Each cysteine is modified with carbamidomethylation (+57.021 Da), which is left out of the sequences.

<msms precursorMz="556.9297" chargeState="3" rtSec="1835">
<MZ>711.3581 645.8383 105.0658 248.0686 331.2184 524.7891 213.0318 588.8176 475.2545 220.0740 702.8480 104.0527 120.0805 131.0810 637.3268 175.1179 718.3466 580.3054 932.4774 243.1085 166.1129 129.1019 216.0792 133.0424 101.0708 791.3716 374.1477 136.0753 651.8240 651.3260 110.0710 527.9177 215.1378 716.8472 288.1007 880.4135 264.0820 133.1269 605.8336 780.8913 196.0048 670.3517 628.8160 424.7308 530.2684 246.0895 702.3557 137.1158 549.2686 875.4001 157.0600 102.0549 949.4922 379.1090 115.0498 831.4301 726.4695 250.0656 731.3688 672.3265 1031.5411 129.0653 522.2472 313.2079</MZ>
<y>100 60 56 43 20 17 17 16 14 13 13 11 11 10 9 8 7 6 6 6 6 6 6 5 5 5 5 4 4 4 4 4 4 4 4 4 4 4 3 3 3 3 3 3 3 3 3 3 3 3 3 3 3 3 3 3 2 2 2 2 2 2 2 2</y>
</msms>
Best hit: SCMNQVTISTTDRR
Probability: 0.99
Modifications: only the fixed ones | Elemental formula: C64H113N23O25S2 | Matched intensity: 68% | Cleavages seen: 9 of 13 | Protein match: Serine/threonine-protein kinase Chk1 (CHEK1, O14757) | Species: Homo sapiens | Precursor neutral mass: 1667.767 Da | Order not shown by the fragments: I8-D12
Fragment matches:
m/z 711.3581: y12(2+)
m/z 645.8383: y11(2+)
m/z 248.0686: b2
m/z 331.2184: y2
m/z 524.7891: y9(2+)
m/z 588.8176: y10(2+)
m/z 475.2545: y8(2+)
m/z 220.0740: a2
m/z 702.8480: y12-17(2+)
m/z 104.0527: imm M
m/z 637.3268: y11-17(2+)
m/z 175.1179: y1
m/z 718.3466: y6-17
m/z 580.3054: y10-17(2+)
m/z 932.4774: y8-17
m/z 243.1085: int(NQ)
m/z 166.1129: y2(2+)
m/z 133.0424: imm C(cam)
m/z 101.0708: imm Q
m/z 791.3716: y13(2+)
m/z 374.1477: int(MNQ)
m/z 527.9177: y13(3+)
m/z 215.1378: int(TI)
m/z 424.7308: y7(2+)
m/z 530.2684: y4-17
m/z 246.0895: int(MN)
m/z 702.3557: y12-18(2+)
m/z 949.4922: y8
m/z 379.1090: b3
m/z 831.4301: y7-17
m/z 1031.5411: y9-17
m/z 313.2079: y2-18

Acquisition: The sample analysed here came from Homo sapiens. Sample conditions: extract: whole proteome; method: triplex SILAC (light/medium/heavy), basic reversed-phase fractionation, Q Exactive; silac mix: light lenalidomide 1 uM, medium lenalidomide 10 uM, heavy DMSO; fraction: 19. The proteins were cleaved with trypsin. Peptides were fragmented with HCD.